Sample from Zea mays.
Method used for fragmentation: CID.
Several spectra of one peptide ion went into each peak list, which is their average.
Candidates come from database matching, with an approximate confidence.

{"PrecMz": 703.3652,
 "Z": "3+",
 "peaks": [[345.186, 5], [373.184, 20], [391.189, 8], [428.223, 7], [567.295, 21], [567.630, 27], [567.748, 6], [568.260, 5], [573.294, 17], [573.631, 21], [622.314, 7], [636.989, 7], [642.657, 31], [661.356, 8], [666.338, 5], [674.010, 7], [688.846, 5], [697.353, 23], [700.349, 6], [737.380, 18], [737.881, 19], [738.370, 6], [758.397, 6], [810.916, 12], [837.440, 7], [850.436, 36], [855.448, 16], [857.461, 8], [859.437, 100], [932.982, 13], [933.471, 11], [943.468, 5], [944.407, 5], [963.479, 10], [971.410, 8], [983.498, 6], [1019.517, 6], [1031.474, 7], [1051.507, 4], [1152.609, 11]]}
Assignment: AATFPFPSHPSLPPGLENTK, probability 0.99
Intensity explained: 60%
Backbone bonds with an ion: 10 of 19
Residues the ladder does not order: S8-H9, P10-L12, G15-K20
Ions assigned: 661.356: y6, 758.397: y7, 855.448: y8, 428.223: y8^2, 1152.609: y11, 688.846: y13^2, 737.380: y14^2, 810.916: y15^2, 859.437: y16^2, 932.982: y17^2, 622.314: y17^3, 983.498: y18^2, 391.189: b4, 837.440: y8-H2O, 850.436: y16-H2O^2, 373.184: b4-H2O, 697.353: p-H2O^3, 737.881: y14^2 M+1, 933.471: y17^2 M+1